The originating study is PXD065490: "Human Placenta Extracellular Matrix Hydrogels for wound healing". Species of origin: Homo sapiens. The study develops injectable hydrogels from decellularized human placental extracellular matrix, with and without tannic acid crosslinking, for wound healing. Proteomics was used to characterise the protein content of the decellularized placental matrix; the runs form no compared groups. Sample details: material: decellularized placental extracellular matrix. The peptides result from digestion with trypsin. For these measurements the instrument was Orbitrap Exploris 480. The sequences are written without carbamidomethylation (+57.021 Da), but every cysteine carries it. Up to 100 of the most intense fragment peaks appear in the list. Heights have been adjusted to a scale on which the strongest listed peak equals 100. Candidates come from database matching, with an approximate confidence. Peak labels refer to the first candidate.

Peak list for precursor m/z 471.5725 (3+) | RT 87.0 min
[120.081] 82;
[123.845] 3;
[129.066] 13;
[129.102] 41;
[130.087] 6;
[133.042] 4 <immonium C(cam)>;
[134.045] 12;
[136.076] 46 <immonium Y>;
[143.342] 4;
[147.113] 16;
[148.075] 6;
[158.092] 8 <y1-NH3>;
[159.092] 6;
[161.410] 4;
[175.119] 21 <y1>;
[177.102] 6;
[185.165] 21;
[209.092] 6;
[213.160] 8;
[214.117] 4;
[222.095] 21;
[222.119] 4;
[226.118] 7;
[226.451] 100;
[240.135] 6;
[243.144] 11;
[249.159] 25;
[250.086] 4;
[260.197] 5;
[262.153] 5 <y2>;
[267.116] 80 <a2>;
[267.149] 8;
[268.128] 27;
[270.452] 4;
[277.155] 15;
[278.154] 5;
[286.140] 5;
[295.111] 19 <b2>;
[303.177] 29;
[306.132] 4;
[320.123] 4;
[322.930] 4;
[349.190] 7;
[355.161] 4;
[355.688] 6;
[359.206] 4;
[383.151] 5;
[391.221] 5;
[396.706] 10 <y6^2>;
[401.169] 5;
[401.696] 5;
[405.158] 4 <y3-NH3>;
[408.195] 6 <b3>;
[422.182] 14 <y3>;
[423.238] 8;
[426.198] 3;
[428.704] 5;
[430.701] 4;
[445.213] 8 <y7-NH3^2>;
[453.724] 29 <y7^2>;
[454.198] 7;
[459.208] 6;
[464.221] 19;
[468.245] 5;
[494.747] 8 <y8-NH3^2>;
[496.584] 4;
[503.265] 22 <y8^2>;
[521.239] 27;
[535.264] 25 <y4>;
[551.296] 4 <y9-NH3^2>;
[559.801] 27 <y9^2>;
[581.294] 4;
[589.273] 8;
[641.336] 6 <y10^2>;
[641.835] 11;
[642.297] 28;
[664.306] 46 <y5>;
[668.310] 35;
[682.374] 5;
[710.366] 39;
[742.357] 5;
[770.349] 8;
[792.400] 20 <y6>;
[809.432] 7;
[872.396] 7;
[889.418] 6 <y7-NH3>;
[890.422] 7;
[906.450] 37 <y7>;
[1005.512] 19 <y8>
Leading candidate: MYIVNKEICSR
Probability: 99%
Competing matches: n/a
Molecular formula: C60H101N17O18S2; Theoretical neutral mass: 1411.6952 Da; Precursor mass error: +0.3 ppm; Bond coverage: 10 of 10; Taxon: Homo sapiens; Residues whose order the peaks leave open: none
Looks chimeric with: AGFFGDAMK (2+, m/z 472.22): b2 (129.066) | y1 (147.113) | y2 (278.154) | y3 (349.190) | y5 (521.239) | y6 (668.310) | y8 (872.396)